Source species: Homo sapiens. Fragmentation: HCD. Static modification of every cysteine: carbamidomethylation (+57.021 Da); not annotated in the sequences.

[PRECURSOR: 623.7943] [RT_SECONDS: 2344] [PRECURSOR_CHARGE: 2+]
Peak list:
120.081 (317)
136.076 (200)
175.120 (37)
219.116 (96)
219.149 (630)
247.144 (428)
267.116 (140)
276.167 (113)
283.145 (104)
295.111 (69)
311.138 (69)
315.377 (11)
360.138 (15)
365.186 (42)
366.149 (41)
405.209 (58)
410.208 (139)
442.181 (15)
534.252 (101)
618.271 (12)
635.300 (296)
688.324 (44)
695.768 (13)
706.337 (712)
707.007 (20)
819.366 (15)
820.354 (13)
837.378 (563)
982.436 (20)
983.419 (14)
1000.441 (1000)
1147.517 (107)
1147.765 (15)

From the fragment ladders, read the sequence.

The precursor ion (m/z 623.7943, charge 2+) has a neutral mass of 1245.574 Da.

We read the y series from the C-terminus, starting from water plus a proton (19.018):
y1 175.120: +156.102 = R
y2 276.167: +101.047 = T
y3 405.209: +129.042 = E
y4 534.252: +129.043 = E
y5 635.300: +101.048 = T
y6 706.337: +71.037 = A
y7 837.378: +131.041 = M
y8 1000.441: +163.063 = Y
y9 1147.517: +147.076 = F
The gap from the last y ion to the whole peptide (MH+) is 99.06, which corresponds to V

b-ion ladder, read starting at the N-terminus, from a single proton (1.007):
b2 247.144: +246.137 = a gap that may be F + V (this step gives no order)
b3 410.208: +163.064 = Y

Record: peptide VFYMATEETR, matched; mass 1245.570 Da, calculated.

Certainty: firm
Marked peaks: {"y8": 1000.441, "y6": 706.337, "a2": 219.149, "y7": 837.378, "b2": 247.144, "immonium F": 120.081, "y5": 635.300, "immonium Y": 136.076, "internal YM-CO": 267.116, "b3": 410.208, "y2": 276.167, "y9": 1147.517, "internal FY-CO": 283.145, "y4": 534.252, "internal FY": 311.138, "internal YM": 295.111, "y3": 405.209, "y6-H2O": 688.324, "internal YMA": 366.149, "y1": 175.120, "y8-H2O": 982.436, "internal TEE": 360.138, "internal FYM": 442.181, "y7-H2O": 819.366, "y8-NH3": 983.419, "y7-NH3": 820.354, "y5-NH3": 618.271}